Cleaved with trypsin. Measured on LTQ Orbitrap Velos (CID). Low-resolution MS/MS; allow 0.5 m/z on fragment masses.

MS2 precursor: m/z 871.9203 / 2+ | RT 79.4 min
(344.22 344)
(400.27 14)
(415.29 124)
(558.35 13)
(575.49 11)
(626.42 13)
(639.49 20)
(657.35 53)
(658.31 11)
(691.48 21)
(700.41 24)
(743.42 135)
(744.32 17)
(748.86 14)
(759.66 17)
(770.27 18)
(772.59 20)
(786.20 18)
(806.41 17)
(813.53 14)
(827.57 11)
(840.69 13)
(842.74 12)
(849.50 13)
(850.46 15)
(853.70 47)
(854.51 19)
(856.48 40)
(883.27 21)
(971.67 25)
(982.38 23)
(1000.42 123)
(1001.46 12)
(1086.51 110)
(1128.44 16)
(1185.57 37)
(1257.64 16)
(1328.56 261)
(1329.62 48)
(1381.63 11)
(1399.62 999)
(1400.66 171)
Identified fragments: 1399.62 is b13+ | 344.22 is y3+ | 1328.56 is b12+ | 1400.66 is b13+ isotope | 743.42 is y7+ | 415.29 is y4+ | 1000.42 is b9+ | 1086.51 is y10+ | 657.35 is b6+ | 1329.62 is b12+ isotope | 856.48 is y8+ | 1185.57 is y11+ | 971.67 is y9+ | 700.41 is b13++ | 982.38 is b9-H2O+ | 691.48 is b13-H2O++ | 1257.64 is b11+ | 1001.46 is b9+ isotope | 658.31 is b6+ isotope | 1381.63 is b13-H2O+
Proposed sequence: DVDDLVDDIKEAAPEV
Probability correct: 0.99
PTMs: none
Chemical formula: C74H119N17O31
Theoretical neutral mass: 1741.8258 Da
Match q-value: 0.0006